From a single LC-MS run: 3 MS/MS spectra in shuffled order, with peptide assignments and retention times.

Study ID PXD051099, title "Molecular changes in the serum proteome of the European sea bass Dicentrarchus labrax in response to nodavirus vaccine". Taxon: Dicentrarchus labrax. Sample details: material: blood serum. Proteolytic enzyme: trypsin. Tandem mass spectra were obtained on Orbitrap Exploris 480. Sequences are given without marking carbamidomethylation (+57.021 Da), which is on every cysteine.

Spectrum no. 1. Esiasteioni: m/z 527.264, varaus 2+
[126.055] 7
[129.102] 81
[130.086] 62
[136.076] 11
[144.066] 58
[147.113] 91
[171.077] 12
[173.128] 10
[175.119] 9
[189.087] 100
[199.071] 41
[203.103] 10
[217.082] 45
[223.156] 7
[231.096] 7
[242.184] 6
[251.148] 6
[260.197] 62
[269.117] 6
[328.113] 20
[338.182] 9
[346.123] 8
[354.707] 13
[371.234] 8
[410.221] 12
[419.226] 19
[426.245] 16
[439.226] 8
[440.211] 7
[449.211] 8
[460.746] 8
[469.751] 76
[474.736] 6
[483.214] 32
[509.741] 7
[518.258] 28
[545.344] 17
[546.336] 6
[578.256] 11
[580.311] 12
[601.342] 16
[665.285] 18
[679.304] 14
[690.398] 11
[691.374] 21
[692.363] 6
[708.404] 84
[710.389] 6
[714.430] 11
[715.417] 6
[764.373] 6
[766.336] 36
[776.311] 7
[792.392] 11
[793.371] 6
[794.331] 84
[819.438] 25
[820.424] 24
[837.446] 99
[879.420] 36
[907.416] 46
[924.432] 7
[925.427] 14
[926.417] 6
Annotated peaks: y1 +K (147.113), y2 +L (260.197), y4 +RE (545.344), y5 +Y (708.404), y5^2 (354.707), y6 +E (837.446), y6^2 (419.226), y7^2 +T (469.751), b2 +DT (217.082), b3 +E (346.123), b5 +YR (665.285), b6 +E (794.331), b7 +L (907.416), y1-18 (129.102), y1-17 (130.086), y2-18 (242.184), y5-18 (690.398), y5-17 (691.374), y6-18 (819.438), y6-17 (820.424), y6-18^2 (410.221), y7-18^2 (460.746), b2-18 (199.071), b3-18 (328.113), a2 (189.087), a6 (766.336), a7 (879.420), precursor-18^2 (518.258), internal-TE-28 (203.103), internal-TE (231.096), internal-EYR (449.211), internal-EYRE (578.256), imm(Y) (136.076)
Best candidate: DTEYRELK - near certain, 99%
Elution time: 19.9 minutes

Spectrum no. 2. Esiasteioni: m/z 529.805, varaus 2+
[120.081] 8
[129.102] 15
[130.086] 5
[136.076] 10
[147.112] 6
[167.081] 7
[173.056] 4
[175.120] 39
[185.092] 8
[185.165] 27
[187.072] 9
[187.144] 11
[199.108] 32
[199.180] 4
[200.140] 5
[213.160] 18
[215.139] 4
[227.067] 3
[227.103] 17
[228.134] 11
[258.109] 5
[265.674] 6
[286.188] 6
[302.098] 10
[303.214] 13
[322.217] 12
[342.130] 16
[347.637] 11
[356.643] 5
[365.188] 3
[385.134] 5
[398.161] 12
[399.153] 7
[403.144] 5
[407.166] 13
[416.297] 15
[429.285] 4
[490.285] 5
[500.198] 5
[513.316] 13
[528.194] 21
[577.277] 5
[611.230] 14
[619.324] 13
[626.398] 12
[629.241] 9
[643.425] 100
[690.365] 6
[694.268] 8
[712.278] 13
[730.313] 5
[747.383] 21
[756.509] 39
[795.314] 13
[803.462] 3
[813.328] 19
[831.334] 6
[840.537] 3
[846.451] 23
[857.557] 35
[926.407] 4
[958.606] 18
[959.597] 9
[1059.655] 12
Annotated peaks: y1 +R (175.120), y4 +LMA (490.285), y5 +Q[+0.9840] (619.324), y6 +Q (747.383), y7 +V (846.451), b2 +VL (213.160), a2 (185.165)
Best candidate: VLVQQ[+0.9840]LMAR - near certain, 98%
Elution time: 57.4 minutes

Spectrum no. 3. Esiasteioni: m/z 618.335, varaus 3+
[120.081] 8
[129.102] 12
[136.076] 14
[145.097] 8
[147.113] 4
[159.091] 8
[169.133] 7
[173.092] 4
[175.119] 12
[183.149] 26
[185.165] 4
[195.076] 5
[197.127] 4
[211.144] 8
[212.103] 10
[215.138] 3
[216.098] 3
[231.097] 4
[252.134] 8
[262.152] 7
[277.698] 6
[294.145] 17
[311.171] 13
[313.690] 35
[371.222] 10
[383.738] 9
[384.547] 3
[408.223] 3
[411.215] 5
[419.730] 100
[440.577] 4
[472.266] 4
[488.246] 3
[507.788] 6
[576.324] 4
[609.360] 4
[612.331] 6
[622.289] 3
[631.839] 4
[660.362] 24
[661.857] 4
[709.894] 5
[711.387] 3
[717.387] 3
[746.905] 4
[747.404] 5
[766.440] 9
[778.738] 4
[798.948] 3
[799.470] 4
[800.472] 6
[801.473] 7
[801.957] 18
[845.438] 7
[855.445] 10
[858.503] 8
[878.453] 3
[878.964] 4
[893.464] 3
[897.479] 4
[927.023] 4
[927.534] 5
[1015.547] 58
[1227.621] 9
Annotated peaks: y1 +R (175.119), y5 (717.387), y7 +GA (845.438), y9 +GI (1015.547), y11 +PN[+0.9840] (1227.621), b5^2 (313.690), b7^2 +PN[+0.9840] (419.730), b12^2 (661.857), b13^2 +V (711.387), b14^2 +A (746.905), b2-17^2 (120.081), b7-17^2 (411.215), b8-17 (878.453), precursor-18^3 (612.331), imm(W) (159.091), b14^2 M+1 (747.404)
Best candidate: RVVRDPN[+0.9840]GIGAWVAWR - near certain, 99%
Elution time: 60.4 minutes